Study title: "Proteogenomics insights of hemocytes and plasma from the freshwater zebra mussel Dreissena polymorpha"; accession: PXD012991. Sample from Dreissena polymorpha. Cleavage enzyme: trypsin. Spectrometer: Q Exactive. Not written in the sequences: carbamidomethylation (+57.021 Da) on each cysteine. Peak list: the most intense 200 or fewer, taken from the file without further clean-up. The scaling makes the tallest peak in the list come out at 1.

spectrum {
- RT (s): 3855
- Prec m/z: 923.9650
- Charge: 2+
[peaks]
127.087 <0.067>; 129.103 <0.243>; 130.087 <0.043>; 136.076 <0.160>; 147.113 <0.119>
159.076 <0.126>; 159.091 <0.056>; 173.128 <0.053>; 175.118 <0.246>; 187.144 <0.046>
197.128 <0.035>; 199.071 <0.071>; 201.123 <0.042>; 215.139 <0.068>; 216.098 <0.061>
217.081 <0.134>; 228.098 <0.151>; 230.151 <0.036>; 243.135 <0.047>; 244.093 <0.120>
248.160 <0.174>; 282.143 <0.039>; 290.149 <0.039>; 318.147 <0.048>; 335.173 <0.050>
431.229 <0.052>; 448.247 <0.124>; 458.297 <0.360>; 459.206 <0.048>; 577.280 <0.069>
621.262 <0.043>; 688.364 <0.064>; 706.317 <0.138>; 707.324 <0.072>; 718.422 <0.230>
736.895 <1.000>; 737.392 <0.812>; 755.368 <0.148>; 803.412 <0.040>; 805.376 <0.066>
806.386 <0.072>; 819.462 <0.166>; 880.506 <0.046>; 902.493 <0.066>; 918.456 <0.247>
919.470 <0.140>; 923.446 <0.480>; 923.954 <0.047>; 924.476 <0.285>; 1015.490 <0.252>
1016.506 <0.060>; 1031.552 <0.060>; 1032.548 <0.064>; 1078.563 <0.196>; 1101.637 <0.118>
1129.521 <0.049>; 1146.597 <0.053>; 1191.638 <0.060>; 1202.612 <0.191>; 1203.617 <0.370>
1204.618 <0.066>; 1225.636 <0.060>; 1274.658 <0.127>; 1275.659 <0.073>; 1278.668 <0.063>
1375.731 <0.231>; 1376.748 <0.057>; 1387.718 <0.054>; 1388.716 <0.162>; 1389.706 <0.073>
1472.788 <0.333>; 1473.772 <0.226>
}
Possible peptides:
1. SASEPPSICVTPYPLTK 99%
Mods: only the fixed ones
Chemical formula: C82H131N19O27S
Calculated monoisotopic mass: 1845.9183 Da
Precursor error: -1.5 ppm
Explained intensity: 51%
Taxon: Dreissena polymorpha
Precursor neutral mass: 1845.915 Da
Peak assignments: y1 at 147.11, y2 at 248.16, y4 at 458.30, y6 at 718.42, y7 at 819.46, y9 at 1078.56, y10 at 1191.64, y11 at 1278.67, y12 at 1375.73, y12(2+) at 688.36, y13 at 1472.79, y13(2+) at 736.90, b2 at 159.08, b11 at 1129.52, y1-H2O at 129.10, y1-NH3 at 130.09, y2-H2O at 230.15, b3-H2O at 228.10, internal SI-CO at 173.13, internal LT-CO at 187.14, internal LT-H2O at 197.13, internal SE-H2O at 199.07, internal SI at 201.12, internal LT at 215.14, internal SE at 217.08, internal PPS at 282.14, imm. Y at 136.08, y13(2+) isotope at 737.39